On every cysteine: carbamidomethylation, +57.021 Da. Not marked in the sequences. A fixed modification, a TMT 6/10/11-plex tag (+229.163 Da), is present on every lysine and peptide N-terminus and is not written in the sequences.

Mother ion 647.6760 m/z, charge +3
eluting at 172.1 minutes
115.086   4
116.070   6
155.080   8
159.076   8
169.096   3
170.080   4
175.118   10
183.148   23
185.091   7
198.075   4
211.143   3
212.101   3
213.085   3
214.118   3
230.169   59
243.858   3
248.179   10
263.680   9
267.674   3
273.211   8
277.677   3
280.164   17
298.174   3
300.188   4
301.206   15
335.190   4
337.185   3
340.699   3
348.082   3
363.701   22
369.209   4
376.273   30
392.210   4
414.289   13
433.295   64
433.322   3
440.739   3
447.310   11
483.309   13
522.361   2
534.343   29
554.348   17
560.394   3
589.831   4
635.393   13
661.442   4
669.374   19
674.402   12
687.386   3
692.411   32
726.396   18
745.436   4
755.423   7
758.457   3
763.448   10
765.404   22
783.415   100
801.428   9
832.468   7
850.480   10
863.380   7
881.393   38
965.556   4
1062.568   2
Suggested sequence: AIS[Phospho]ADGGPLSAGTTGK (high, 99%)
Molecular formula: C74[13C]8H140N19[15N]2O30P | Calculated monoisotopic mass: 1940.0022 Da | Precursor mass error: +2.1 ppm | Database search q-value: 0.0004 | From protein: Uncharacterized protein (CHLRE_03g156700v5, A0A2K3DW27) | Taxon: Chlamydomonas reinhardtii | Order taken from the database: S3-G7, P8-L9
Ions assigned: 376.273 [y1], 433.295 [y2], 534.343 [y3], 267.674 [y3++], 635.393 [y4], 692.411 [y5], 763.448 [y6], 850.480 [y7], 301.206 [b1], 414.289 [b2], 881.393 [b7], 674.402 [y5-H2O], 745.436 [y6-H2O], 832.468 [y7-H2O], 483.309 [b3-H3PO4], 554.348 [b4-H3PO4], 669.374 [b5-H3PO4], 726.396 [b6-H3PO4], 783.415 [b7-H3PO4], 863.380 [b7-H2O], 273.211 [a1], 155.080 [internal GP], 159.076 [internal SA], 183.148 [internal PL-CO], 211.143 [internal PL], 212.101 [internal GGP], 280.164 [internal PLS-H2O], 298.174 [internal PLS], 369.209 [internal PLSA], 230.169 [intact tag]

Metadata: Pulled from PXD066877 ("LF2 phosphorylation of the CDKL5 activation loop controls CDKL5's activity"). Origin (species): Chlamydomonas reinhardtii. Digestion: trypsin. Fragmentation type: HCD.